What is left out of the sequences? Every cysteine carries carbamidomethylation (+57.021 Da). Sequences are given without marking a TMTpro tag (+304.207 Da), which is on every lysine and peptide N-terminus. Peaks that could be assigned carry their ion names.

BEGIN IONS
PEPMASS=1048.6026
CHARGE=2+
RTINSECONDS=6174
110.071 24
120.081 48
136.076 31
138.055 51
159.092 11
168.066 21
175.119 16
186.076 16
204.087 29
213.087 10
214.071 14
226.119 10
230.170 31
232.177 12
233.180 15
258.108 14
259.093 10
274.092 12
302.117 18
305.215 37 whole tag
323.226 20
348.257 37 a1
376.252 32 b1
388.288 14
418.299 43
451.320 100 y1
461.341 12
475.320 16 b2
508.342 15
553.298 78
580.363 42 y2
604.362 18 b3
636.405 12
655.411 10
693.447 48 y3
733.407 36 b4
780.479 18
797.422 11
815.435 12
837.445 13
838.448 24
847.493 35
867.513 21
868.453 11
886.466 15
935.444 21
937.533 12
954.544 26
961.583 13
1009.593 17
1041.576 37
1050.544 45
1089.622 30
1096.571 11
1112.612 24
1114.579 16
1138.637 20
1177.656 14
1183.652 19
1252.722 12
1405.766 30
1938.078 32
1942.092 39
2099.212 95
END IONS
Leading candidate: AVEELLESLDLEK
Match probability: 99%
Competing matches: none
Molecular formula: C81[13C]14H160N16[15N]4O31
Mass error: -0.1 ppm
Matched intensity: 22%
Cleavages seen: 7 of 12
Precursor neutral mass: 2095.191 Da
Stretches of unproven order: L5-D10

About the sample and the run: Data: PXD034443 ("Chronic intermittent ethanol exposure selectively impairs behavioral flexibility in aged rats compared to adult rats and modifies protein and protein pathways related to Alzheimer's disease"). This sample is of Rattus norvegicus origin. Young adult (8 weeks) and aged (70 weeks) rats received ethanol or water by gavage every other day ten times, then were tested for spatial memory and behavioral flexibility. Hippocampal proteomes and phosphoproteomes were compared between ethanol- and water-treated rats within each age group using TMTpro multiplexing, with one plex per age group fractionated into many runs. Sample details: material: hippocampus; time: aged (70 weeks old at start); tmt mix: ethanol gavage and water gavage rats; fraction: 24. Proteolysis: trypsin. The instrument used was Q Exactive HF.